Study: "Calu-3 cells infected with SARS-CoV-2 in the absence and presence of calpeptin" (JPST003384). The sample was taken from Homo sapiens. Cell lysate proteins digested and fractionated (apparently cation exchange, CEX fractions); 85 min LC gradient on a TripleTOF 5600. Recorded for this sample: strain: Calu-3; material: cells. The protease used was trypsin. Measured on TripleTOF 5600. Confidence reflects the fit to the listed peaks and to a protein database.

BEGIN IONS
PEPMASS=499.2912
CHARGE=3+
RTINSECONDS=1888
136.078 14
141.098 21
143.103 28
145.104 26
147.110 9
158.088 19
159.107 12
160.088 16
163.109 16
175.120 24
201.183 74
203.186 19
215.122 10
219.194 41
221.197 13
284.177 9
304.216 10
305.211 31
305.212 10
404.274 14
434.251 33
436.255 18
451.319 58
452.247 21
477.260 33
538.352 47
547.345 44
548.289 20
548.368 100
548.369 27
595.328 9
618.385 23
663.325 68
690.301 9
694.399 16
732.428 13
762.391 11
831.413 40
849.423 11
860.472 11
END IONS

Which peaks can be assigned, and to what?
451.319 (y1), 548.369 (y2), 477.260 (b2), 663.325 (b4), 762.391 (b5), 849.423 (b6), 831.413 (b6-H2O), 305.212 (whole tag)

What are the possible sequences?
[iTRAQ8plex]-GDADVSVPK[iTRAQ8plex], very high

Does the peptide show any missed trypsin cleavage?
Count: 0.